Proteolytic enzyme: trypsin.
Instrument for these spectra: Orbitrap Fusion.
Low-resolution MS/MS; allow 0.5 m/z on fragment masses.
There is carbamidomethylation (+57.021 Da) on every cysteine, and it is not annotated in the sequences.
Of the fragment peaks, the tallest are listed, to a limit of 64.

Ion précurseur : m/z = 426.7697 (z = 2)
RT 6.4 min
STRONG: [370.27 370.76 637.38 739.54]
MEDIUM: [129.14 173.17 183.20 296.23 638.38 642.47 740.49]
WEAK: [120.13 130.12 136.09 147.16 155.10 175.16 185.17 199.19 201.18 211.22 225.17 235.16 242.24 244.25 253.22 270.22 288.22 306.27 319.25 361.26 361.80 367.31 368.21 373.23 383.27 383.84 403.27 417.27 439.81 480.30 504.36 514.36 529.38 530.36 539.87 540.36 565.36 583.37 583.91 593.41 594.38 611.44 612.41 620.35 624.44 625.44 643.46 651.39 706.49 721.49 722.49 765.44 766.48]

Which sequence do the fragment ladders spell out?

The neutral mass calculated from the precursor m/z 426.7697 and charge 2+ is 851.525 Da.

y series | from C-terminus | start H2O + H+ (19.018):
y1 147.16: +128.14 = K/Q
y3 373.23: +226.07 = possibly E + P, or L/I + L/I
y4 529.38: +156.15 = R
y5 642.47: +113.09 = L/I
y6 739.54: +97.07 = P
Interval from the last y ion to the full peptide (MH+): 112.99 = L/I

b ions read from the N-terminal end; the starting point is a proton (1.007):
b2 211.22: +210.21 = possibly L/I + P
b4 480.30: +269.08 = possibly L/I + R
b6 706.49: +226.19 = possibly E + P, or L/I + L/I
Last b -> MH+ - H2O (whole peptide): 128.03 = K/Q

These steps get as far as LPLR[226.19 Da](K/Q), leaving the gaps open. Each L may be isoleucine.

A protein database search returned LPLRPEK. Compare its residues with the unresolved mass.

226.19 = PE (calculated 226.095)
Whole peptide: calculated 851.523 Da, measured 851.525.

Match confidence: 99%
Peak labels: 129.14 is y1-H2O, 147.16 is y1, 183.20 is a2, 211.22 is b2, 296.23 is a3, 306.27 is b3-H2O, 361.26 is y6-H2O²⁺, 370.27 is y6²⁺, 373.23 is y3, 480.30 is b4, 529.38 is y4, 530.36 is y4 M+1, 624.44 is y5-H2O, 625.44 is y5-NH3, 642.47 is y5, 643.46 is y5 M+1, 706.49 is b6, 721.49 is y6-H2O, 739.54 is y6, 740.49 is y6 M+1